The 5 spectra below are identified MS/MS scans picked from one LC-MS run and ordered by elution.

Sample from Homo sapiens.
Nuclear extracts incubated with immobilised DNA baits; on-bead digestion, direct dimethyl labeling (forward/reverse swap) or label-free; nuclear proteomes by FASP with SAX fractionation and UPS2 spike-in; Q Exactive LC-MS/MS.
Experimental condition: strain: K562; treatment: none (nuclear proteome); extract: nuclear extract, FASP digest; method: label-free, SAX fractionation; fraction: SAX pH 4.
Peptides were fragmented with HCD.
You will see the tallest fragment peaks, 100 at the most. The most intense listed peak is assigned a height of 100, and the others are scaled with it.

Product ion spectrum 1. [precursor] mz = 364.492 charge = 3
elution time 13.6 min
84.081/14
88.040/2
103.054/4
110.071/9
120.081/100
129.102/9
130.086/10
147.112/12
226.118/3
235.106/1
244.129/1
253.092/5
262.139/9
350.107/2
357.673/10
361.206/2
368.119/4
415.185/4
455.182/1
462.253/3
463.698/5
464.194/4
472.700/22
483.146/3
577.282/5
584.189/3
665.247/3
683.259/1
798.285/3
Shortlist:
#1 FDDHDTVDK | 99%
Fragment annotation: 147.112: y1, 262.139: y2, 361.206: y3, 462.253: y4, 577.282: y5, 357.673: y6²⁺, 415.185: y7²⁺, 472.700: y8²⁺, 129.102: y1-H2O, 130.086: y1-NH3, 244.129: y2-H2O, 463.698: y8-H2O²⁺, 235.106: a2, 253.092: int DH, 368.119: int DDH, 483.146: int DDHD, 84.081: imm K-NH3, 88.040: imm D, 110.071: imm H, 120.081: imm F

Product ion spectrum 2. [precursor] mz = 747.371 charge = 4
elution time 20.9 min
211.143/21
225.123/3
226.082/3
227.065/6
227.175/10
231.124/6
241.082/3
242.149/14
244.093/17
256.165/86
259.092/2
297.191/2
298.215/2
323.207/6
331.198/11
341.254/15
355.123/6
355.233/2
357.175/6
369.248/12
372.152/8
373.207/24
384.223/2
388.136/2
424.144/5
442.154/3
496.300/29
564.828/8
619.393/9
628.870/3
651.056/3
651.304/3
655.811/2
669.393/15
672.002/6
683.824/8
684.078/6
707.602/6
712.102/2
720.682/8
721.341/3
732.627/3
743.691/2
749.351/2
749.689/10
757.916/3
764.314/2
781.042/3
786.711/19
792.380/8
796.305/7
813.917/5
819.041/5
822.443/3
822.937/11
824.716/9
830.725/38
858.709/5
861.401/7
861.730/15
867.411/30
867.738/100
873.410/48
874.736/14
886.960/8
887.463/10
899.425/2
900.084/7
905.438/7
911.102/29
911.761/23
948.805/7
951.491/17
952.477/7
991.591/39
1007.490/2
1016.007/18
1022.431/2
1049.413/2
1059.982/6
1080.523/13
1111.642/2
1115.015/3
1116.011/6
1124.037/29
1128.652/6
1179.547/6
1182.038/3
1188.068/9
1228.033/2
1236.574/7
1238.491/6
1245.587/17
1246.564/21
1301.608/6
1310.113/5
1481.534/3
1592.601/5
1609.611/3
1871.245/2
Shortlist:
#1 AALIQDQSEEEEEEEKHPPKPAKPEK | 99%
Fragment annotation: 373.207: y3, 669.393: y6, 991.591: y9, 496.300: y9²⁺, 331.198: y9³⁺, 1128.652: y10, 564.828: y10²⁺, 628.870: y11²⁺, 757.916: y13²⁺, 822.443: y14²⁺, 886.960: y15²⁺, 951.491: y16²⁺, 1016.007: y17²⁺, 1080.523: y18²⁺, 720.682: y18³⁺, 1124.037: y19²⁺, 749.689: y19³⁺, 1188.068: y20²⁺, 792.380: y20³⁺, 1245.587: y21²⁺, 830.725: y21³⁺, 873.410: y22³⁺, 911.102: y23³⁺, 948.805: y24³⁺, 256.165: b3, 369.248: b4, 242.149: y4-H2O²⁺, 813.917: y14-NH3²⁺, 1007.490: y17-NH3²⁺, 1179.547: y20-NH3²⁺, 1236.574: y21-H2O²⁺, 341.254: a4, 227.175: int LI, 241.082: int EE-H2O, 244.093: int QD, 259.092: int EE, 297.191: int KPA, 323.207: int PPK, 355.233: int LIQ, 357.175: int IQD, 372.152: int QDQ, 388.136: int EEE, 619.393: int PPKPAK, 887.463: y15²⁺ isotope

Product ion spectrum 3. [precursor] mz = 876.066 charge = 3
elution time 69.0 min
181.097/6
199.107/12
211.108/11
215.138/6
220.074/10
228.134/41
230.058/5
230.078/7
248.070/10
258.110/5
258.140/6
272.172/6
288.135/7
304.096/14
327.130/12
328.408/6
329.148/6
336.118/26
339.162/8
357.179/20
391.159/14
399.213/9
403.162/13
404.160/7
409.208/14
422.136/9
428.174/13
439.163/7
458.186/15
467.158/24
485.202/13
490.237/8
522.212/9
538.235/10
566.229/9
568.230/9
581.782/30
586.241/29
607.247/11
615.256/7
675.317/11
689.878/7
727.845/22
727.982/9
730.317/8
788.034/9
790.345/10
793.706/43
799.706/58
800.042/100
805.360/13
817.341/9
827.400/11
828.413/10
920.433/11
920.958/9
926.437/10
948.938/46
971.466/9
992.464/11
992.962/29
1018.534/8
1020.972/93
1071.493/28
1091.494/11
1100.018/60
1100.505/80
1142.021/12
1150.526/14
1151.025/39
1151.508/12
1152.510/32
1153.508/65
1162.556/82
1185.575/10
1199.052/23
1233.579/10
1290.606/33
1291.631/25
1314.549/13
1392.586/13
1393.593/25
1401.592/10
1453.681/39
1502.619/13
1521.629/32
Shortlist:
#1 GGDPTGTGSGGESIYGAPFKDEFHSR | 99%
Fragment annotation: 399.213: y3, 675.317: y5, 790.345: y6, 1162.556: y9, 581.782: y9²⁺, 1233.579: y10, 1290.606: y11, 1453.681: y12, 827.400: y14²⁺, 920.433: y16²⁺, 948.938: y17²⁺, 992.464: y18²⁺, 1020.972: y19²⁺, 1071.493: y20²⁺, 1100.018: y21²⁺, 1150.526: y22²⁺, 1199.052: y23²⁺, 799.706: y23³⁺, 230.078: b3, 327.130: b4, 428.174: b5, 485.202: b6, 586.241: b7, 1393.593: b16, 1091.494: y21-NH3²⁺, 1142.021: y22-NH3²⁺, 568.230: b7-H2O, 800.042: y23³⁺ isotope

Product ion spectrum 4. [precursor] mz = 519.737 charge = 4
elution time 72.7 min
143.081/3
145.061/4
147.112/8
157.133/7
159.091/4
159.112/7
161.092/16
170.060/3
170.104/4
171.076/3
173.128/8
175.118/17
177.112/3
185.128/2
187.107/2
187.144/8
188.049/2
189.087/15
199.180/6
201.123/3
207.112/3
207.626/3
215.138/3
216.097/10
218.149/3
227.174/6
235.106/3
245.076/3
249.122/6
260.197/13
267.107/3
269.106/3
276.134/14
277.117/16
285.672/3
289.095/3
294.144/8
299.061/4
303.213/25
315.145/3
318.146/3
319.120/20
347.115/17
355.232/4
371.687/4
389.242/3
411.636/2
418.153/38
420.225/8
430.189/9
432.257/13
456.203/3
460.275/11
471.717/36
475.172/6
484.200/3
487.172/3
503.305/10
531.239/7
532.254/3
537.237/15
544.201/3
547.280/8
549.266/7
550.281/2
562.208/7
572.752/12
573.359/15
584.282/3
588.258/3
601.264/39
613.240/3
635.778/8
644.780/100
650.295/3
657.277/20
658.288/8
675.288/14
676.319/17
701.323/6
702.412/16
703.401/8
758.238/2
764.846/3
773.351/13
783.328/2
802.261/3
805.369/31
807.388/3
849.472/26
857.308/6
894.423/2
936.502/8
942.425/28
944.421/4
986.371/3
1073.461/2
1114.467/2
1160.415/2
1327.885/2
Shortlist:
#1 C[Carbamidomethyl]WAIGSISGAMHEEDEKR | 99%
Fragment annotation: 175.118: y1, 303.213: y2, 432.257: y3, 547.280: y4, 676.319: y5, 805.369: y6, 942.425: y7, 471.717: y7²⁺, 1073.461: y8, 537.237: y8²⁺, 572.752: y9²⁺, 601.264: y10²⁺, 644.780: y11²⁺, 430.189: y11³⁺, 701.323: y12²⁺, 773.351: y14²⁺, 347.115: b2, 418.153: b3, 531.239: b4, 588.258: b5, 675.288: b6, 207.626: y3-H2O²⁺, 635.778: y11-H2O²⁺, 764.846: y14-NH3²⁺, 657.277: b6-H2O, 319.120: a2, 145.061: int GS, 157.133: int AI-CO, 173.128: int SI-CO, 185.128: int AI, 201.123: int SI, 216.097: int SGA, 245.076: int ED, 267.107: int HE, 269.106: int MH, 159.091: imm W
Looks chimeric with: TSFEIAELK [z=2] - 147.112: y1, 189.087: b2, 260.197: y2, 389.242: y3, 460.275: y4, 573.359: y5, 849.472: y7, 936.502: y8

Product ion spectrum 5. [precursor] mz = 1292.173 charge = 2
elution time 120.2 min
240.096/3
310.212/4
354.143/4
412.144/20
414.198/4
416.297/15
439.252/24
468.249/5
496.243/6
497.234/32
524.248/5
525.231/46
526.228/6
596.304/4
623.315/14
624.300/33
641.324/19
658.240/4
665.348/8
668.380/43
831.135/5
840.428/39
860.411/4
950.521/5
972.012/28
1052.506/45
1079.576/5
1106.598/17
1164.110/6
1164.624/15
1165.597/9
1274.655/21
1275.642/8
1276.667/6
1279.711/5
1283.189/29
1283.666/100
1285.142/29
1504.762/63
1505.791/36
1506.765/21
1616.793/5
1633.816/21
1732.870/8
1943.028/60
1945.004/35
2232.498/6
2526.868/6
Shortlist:
#1 QQN[Deamidated]GIVPIVEPEILPDGDHDLKR | 98%
Fragment annotation: 416.297: y3, 668.380: y5, 840.428: y7, 1052.506: y9, 1165.597: y10, 1504.762: y13, 1633.816: y14, 1732.870: y15, 1943.028: y17, 972.012: y17²⁺, 1106.598: y20²⁺, 1164.110: y21²⁺, 641.324: b6, 950.521: b9, 1079.576: b10, 1616.793: y14-NH3, 240.096: b2-NH3, 354.143: b3-H2O, 412.144: b4-NH3, 524.248: b5-H2O, 525.231: b5-NH3, 623.315: b6-H2O, 624.300: b6-NH3, 1283.666: parent-NH3²⁺, 310.212: int IVP, 414.198: int QN[Deamidated]GI, 439.252: int PIVE, 665.348: int PIVEPE